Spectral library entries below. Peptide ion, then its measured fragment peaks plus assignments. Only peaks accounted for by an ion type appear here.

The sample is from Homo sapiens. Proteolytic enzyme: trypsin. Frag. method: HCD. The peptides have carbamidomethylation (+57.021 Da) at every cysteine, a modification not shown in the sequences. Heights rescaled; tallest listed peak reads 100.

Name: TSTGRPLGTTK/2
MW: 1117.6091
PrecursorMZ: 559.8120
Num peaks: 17
129.102 33 y1-H2O
130.087 22 y1-NH3
147.113 39 y1
161.092 31 a2
189.087 27 b2
248.160 32 y2
456.766 14 y9-H2O^2
465.771 31 y9^2
503.258 26 b5
509.290 34 y10^2
550.808 100 precursor-H2O^2
616.365 20 y6
829.490 19 y8
853.451 18 b9-H2O
871.463 31 b9
930.535 41 y9
972.504 33 b10
Confidence in the match: almost certain

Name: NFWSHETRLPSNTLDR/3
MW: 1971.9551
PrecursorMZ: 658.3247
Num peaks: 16
102.056 17 immonium E
110.072 49 immonium H
120.081 91 immonium F
158.092 12 y1-NH3
159.092 60 immonium W
175.119 100 y1
225.099 13 int SH
234.124 85 a2
262.118 21 b2
586.822 35 y10^2
651.349 13 y11^2
719.871 31 y12^2
763.390 65 y13^2
802.407 24 y7
856.426 52 y14^2
915.501 12 y8
Confidence in the match: almost certain

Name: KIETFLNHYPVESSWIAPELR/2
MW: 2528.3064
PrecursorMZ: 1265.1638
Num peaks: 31
110.072 6 immonium H
136.076 5 immonium Y
175.119 14 y1
288.203 16 y2
514.299 27 y4
585.336 22 y5
619.347 6 b5
698.423 4 y6
704.434 5 a6
732.431 12 b6
829.450 6 b7-NH3
846.474 9 b7
884.503 4 y7
955.538 9 a8
966.509 6 b8-NH3
983.533 25 b8
1058.565 13 y9
1080.053 8 y18^2
1118.602 12 a9
1128.587 5 b9-H2O
1129.578 11 b9-NH3
1144.574 7 y19^2
1146.597 49 b9
1187.612 6 y10
1256.165 9 precursor-H2O^2
1256.655 36 precursor-NH3^2
1383.730 100 y12
1546.795 31 y13
1683.855 18 y14
1797.893 14 y15
1910.993 5 y16
Confidence in the match: almost certain